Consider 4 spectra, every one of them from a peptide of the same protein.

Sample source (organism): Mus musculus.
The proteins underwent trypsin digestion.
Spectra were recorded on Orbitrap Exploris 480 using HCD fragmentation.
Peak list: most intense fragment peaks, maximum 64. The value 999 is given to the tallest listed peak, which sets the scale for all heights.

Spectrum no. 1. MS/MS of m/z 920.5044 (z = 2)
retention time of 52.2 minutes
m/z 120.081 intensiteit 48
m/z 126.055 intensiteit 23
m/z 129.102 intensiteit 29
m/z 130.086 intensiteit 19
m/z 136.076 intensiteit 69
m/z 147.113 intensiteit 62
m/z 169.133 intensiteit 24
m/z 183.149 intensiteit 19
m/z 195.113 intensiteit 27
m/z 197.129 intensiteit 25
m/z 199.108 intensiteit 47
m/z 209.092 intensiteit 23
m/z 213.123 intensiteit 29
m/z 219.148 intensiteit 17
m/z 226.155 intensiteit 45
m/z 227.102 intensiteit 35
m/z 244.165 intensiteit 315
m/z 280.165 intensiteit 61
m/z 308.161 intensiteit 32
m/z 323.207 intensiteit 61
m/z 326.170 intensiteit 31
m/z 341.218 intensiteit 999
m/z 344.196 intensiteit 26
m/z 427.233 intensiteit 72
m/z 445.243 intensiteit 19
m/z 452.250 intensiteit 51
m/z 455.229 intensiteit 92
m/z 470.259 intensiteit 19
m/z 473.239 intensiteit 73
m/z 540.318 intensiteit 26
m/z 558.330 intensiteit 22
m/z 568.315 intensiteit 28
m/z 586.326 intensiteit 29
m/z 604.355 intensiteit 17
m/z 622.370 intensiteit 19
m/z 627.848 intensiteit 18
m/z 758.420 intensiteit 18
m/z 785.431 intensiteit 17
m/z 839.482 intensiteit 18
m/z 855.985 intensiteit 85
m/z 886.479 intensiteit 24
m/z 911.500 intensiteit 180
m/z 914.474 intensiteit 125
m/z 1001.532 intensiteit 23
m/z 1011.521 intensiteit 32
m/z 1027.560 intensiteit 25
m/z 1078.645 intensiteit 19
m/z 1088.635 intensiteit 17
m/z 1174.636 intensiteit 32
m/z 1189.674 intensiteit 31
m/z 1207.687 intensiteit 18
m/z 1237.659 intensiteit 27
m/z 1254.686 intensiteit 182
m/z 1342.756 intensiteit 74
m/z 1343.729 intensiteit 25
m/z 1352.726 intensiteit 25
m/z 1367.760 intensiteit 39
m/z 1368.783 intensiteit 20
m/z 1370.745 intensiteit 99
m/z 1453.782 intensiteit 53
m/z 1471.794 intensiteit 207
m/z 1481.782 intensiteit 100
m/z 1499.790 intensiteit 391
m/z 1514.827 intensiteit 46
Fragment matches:
mz,ion
147.113,y1 +K
244.165,y2 +P
341.218,y3 +P
470.259,y4 +E
1001.532,y9
1254.686,y11 +PR
627.848,y11 2+
1367.760,y12 +I
1514.827,y13 +F
855.985,y15 2+ +PV
227.102,b2 +EP
326.170,b3 +V
473.239,b4 +F
586.326,b5 +I
839.482,b7 +PR
1207.687,b11
604.355,b11 2+
1370.745,b12 +Y
1499.790,b13 +E
129.102,y1-H2O
130.086,y1-NH3
226.155,y2-H2O
323.207,y3-H2O
452.250,y4-H2O
886.479,y8-H2O
1237.659,y11-NH3
209.092,b2-H2O
308.161,b3-H2O
455.229,b4-H2O
568.315,b5-H2O
1088.635,b10-H2O
1189.674,b11-H2O
1352.726,b12-H2O
1481.782,b13-H2O
199.108,a2
445.243,a4
558.330,a5
1342.756,a12
1471.794,a13
911.500,prec-H2O 2+
169.133,PV-CO internal
195.113,PP internal
197.129,PV internal
344.196,PVF internal
622.370,PRPGIT internal
120.081,immonium F
136.076,immonium Y
Possible peptides:
- EPVFIPRPGITYEPPK (99%)

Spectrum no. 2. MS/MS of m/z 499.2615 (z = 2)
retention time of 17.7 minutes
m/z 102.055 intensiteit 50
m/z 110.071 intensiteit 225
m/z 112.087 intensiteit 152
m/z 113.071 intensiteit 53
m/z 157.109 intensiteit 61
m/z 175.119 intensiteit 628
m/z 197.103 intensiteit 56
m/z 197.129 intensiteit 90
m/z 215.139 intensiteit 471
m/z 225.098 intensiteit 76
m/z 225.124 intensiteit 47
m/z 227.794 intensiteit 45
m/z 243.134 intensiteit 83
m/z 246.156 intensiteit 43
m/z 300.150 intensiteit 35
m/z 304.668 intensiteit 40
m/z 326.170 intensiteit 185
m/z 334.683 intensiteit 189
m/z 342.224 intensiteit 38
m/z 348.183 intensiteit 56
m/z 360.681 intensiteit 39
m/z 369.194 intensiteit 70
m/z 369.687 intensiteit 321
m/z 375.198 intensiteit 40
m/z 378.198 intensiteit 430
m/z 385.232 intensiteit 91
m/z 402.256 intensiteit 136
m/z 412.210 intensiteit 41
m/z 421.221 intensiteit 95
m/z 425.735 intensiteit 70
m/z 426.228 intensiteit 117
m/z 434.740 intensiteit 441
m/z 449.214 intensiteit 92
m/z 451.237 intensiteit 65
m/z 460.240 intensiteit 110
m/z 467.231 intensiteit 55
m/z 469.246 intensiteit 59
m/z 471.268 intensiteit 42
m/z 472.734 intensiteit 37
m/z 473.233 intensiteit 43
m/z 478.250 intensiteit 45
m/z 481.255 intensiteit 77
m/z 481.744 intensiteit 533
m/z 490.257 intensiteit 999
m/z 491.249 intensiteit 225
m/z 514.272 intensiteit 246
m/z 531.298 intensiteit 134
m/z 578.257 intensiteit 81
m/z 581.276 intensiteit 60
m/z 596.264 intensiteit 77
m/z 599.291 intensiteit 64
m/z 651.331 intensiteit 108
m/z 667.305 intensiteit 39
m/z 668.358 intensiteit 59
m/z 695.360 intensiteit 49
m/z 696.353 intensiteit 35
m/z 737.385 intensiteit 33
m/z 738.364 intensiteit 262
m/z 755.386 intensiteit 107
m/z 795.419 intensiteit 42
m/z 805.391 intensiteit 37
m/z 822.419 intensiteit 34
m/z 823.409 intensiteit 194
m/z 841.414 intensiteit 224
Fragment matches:
mz,ion
175.119,y1 +R
402.256,y3 +AR
531.298,y4 +E
668.358,y5 +H
334.683,y5 2+
755.386,y6 +S
378.198,y6 2+
434.740,y7 2+ +L
243.134,b2 +EL
596.264,b5 +SHE
667.305,b6 +A
823.409,b7 +R
412.210,b7 2+
157.109,y1-H2O
385.232,y3-NH3
514.272,y4-NH3
651.331,y5-NH3
326.170,y5-NH3 2+
737.385,y6-H2O
738.364,y6-NH3
369.194,y6-H2O 2+
369.687,y6-NH3 2+
425.735,y7-H2O 2+
426.228,y7-NH3 2+
225.124,b2-H2O
449.214,b4-H2O
578.257,b5-H2O
805.391,b7-H2O
102.055,a1
215.139,a2
490.257,prec-H2O 2+
197.103,SH-CO internal
225.098,SH internal
110.071,immonium H
112.087,immonium R-NH3
Possible peptides:
- ELSHEARR (99%)

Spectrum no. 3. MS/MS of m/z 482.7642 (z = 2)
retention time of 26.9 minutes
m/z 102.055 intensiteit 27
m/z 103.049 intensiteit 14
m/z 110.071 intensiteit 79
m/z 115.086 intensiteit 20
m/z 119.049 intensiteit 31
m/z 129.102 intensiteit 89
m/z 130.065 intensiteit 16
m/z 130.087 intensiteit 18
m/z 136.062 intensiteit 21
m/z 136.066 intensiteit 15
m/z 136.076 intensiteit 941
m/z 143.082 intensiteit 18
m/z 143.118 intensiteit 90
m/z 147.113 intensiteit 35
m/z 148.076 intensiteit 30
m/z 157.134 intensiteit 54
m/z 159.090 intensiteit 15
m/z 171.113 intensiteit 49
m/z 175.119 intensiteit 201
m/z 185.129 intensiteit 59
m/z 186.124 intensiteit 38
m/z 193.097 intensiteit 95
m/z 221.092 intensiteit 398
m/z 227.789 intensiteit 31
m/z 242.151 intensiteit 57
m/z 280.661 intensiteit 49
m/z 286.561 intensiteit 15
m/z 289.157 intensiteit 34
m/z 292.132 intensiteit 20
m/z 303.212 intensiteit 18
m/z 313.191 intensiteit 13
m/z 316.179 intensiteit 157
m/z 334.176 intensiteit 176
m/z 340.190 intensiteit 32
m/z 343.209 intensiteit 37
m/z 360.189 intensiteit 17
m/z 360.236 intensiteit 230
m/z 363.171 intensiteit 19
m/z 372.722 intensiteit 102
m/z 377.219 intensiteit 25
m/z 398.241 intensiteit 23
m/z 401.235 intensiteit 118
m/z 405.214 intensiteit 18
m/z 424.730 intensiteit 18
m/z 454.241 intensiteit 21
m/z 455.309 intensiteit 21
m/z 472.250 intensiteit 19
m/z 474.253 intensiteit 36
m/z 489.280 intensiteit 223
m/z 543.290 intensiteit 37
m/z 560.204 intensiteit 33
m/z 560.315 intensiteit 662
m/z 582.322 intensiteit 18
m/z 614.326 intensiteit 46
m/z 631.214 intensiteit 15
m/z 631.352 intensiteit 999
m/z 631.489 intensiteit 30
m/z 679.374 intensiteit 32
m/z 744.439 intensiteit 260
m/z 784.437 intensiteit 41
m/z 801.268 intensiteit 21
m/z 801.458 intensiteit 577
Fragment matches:
mz,ion
175.119,y1 +R
303.212,y2 +K
360.236,y3 +G
489.280,y4 +E
560.315,y5 +A
280.661,y5 2+
631.352,y6 +A
316.179,y6 2+
744.439,y7 +L
372.722,y7 2+
801.458,y8 +G
401.235,y8 2+
221.092,b2 +YG
334.176,b3 +L
405.214,b4 +A
343.209,y3-NH3
472.250,y4-NH3
543.290,y5-NH3
614.326,y6-NH3
784.437,y8-NH3
193.097,a2
377.219,a4
474.253,prec-NH3 2+
115.086,AA-CO internal
143.082,AA internal
143.118,GL-CO internal
157.134,LA-CO internal
171.113,GL internal
185.129,LA internal
186.124,GK internal
242.151,GLA internal
102.055,immonium E
136.076,immonium Y
Possible peptides:
- YGLAAEGKR (99%)

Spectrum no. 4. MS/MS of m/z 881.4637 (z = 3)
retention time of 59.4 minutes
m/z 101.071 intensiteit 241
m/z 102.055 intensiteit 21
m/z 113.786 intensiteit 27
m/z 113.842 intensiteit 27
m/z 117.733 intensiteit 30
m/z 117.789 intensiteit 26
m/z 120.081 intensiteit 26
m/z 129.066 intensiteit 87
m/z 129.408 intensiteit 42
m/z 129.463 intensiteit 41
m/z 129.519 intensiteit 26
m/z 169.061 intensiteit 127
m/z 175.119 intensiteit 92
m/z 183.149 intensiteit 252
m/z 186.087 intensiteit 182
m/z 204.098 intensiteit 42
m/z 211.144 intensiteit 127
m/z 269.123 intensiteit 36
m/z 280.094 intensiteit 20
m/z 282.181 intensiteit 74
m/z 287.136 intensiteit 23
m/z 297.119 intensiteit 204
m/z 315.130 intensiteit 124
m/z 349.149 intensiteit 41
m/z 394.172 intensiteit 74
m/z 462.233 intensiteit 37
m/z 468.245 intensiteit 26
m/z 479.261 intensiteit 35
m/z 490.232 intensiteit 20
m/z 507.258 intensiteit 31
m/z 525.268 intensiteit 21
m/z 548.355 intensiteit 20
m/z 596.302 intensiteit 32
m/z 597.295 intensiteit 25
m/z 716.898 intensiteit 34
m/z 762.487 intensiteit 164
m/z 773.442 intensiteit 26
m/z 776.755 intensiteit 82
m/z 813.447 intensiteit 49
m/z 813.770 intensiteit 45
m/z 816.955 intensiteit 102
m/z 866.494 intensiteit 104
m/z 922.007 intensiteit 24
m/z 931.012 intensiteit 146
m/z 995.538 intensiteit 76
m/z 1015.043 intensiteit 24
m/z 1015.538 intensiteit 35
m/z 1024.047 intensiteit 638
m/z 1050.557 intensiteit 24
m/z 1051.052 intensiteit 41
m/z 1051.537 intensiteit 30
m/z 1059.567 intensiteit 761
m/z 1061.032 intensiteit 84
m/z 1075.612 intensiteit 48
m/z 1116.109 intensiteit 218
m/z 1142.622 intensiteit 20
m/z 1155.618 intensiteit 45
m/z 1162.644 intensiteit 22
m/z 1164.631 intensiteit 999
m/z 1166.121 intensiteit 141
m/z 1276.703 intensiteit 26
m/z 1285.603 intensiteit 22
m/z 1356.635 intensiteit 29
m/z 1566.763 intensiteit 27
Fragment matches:
mz,ion
175.119,y1 +R
548.355,y4 +LFI
762.487,y6 +TI
1075.612,y9 +PTD
1162.644,y10 +S
1276.703,y11 +N
716.898,y12 2+ +R
773.442,y13 2+ +I
816.955,y14 2+ +S
866.494,y15 2+ +V
931.012,y16 2+ +E
995.538,y17 2+ +E
1024.047,y18 2+ +G
1059.567,y19 2+ +A
1116.109,y20 2+ +L
1164.631,y21 2+ +P
776.755,y21 3+
315.130,b3 +EGQ
525.268,b5 +PL
596.302,b6 +A
922.007,y16-H2O 2+
1015.043,y18-H2O 2+
1015.538,y18-NH3 2+
1050.557,y19-H2O 2+
1051.052,y19-NH3 2+
1155.618,y21-H2O 2+
169.061,b2-H2O
297.119,b3-H2O
394.172,b4-H2O
507.258,b5-H2O
102.055,a1
287.136,a3
129.066,AG internal
183.149,PL-CO internal
186.087,GQ internal
211.144,PL internal
282.181,PLA internal
468.245,PLAGE internal
101.071,immonium Q
120.081,immonium F
Possible peptides:
- EGQPLAGEEVSIRNSPTDTILFIR (99%)

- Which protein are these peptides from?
  Myosin-binding protein C, cardiac-type (Mybpc3, O70468).

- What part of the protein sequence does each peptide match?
  YGLAAEGKR (55-63), ELSHEARR (824-831), EGQPLAGEEVSIRNSPTDTILFIR (1006-1029), EPVFIPRPGITYEPPK (1152-1167).

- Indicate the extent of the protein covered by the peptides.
  The sequence coverage is 57 of 1270 residues, equal to 4%.